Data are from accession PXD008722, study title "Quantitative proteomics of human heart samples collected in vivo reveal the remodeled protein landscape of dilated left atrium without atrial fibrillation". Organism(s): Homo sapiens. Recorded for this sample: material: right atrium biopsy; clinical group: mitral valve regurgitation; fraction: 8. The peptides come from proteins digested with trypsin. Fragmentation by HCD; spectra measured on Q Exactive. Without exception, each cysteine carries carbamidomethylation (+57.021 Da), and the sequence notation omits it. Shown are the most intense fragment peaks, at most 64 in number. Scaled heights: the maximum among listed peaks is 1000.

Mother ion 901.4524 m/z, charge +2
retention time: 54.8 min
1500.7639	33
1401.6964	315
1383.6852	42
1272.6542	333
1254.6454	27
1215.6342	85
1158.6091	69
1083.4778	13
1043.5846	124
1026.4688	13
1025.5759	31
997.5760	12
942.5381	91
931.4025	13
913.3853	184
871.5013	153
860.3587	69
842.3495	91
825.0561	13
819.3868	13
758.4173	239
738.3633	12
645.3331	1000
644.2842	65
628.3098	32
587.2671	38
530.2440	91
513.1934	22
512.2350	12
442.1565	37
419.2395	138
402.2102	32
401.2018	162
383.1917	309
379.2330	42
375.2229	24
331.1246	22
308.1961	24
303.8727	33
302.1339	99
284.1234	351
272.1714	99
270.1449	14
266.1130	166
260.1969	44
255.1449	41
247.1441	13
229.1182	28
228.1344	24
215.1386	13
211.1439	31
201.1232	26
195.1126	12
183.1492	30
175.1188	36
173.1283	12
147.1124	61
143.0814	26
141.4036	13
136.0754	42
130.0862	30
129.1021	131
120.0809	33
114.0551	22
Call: [+42.0106]-ASTVEGGDTALLPEFPR
Conf.: 0.99
Could also be: -
Modifications: acetylation on the N-terminus | Chemical formula: C79H124N20O28 | Calculated mass: 1800.8894 Da | Precursor mass error: +0.5 ppm | Intensity explained: 83% | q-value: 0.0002 | Species: Homo sapiens | Measured neutral mass: 1800.890 Da | Residues whose order the peaks leave open: S2-T3, P13-E14
Ion assignments: 114.0551 is b1 | 120.0809 is Imm-F | 173.1283 is int(TV-CO) | 175.1188 is y1 | 183.1492 is int(LP-CO) | 201.1232 is int(TV) | 211.1439 is int(LP) | 229.1182 is int(VE) | 255.1449 is y2-NH3 | 272.1714 is y2 | 284.1234 is b3-H2O | 302.1339 is b3 | 331.1246 is int(GGDT) | 383.1917 is b4-H2O | 401.2018 is b4 | 402.2102 is y3-NH3 | 419.2395 is y3 | 512.2350 is b5-H2O | 530.2440 is b5 | 587.2671 is b6 | 628.3098 is y5-NH3 | 644.2842 is b7 | 645.3331 is y5 | 758.4173 is y6 | 842.3495 is b9-H2O | 860.3587 is b9 | 871.5013 is y7 | 913.3853 is b10-H2O | 931.4025 is b10 | 942.5381 is y8 | 1025.5759 is y9-H2O | 1026.4688 is b11-H2O | 1043.5846 is y9 | 1158.6091 is y10 | 1215.6342 is y11 | 1272.6542 is y12 | 1401.6964 is y13 | 1500.7639 is y14